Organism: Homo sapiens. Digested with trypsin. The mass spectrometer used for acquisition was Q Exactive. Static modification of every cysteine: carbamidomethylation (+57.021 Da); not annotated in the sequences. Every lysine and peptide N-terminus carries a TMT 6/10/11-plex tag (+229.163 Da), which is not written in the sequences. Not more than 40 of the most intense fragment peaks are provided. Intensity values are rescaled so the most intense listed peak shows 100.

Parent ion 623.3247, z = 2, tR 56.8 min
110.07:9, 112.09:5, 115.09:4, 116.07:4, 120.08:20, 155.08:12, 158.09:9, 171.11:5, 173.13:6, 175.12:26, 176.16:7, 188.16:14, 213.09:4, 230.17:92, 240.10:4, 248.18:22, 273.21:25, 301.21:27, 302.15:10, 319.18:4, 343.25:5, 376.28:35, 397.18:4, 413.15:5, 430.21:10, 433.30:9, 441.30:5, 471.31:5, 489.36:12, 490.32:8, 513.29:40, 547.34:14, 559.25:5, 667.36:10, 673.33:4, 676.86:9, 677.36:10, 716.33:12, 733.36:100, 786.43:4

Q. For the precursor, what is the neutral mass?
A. 1244.635 Da; that is (m/z − 1.00728) times 2.

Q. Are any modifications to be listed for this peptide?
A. Nope.

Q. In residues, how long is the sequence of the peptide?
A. Number of residues: 9.

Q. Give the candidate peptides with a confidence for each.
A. APDPGFQER - 98%

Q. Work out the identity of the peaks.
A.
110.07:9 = unassigned, 112.09:5 = imm R-NH3, 115.09:4 = unassigned, 116.07:4 = unassigned, 120.08:20 = imm F, 155.08:12 = internal PG, 158.09:9 = y1-NH3, 171.11:5 = unassigned, 173.13:6 = unassigned, 175.12:26 = y1, 176.16:7 = unassigned, 188.16:14 = unassigned, 213.09:4 = internal PD, 230.17:92 = intact tag, 240.10:4 = unassigned, 248.18:22 = unassigned, 273.21:25 = a1, 301.21:27 = b1, 302.15:10 = internal PGF, 319.18:4 = unassigned, 343.25:5 = unassigned, 376.28:35 = unassigned, 397.18:4 = unassigned, 413.15:5 = unassigned, 430.21:10 = internal PGFQ, 433.30:9 = unassigned, 441.30:5 = unassigned, 471.31:5 = unassigned, 489.36:12 = unassigned, 490.32:8 = unassigned, 513.29:40 = b3, 547.34:14 = unassigned, 559.25:5 = internal PGFQE, 667.36:10 = b5, 673.33:4 = unassigned, 676.86:9 = unassigned, 677.36:10 = unassigned, 716.33:12 = y6-NH3, 733.36:100 = y6, 786.43:4 = unassigned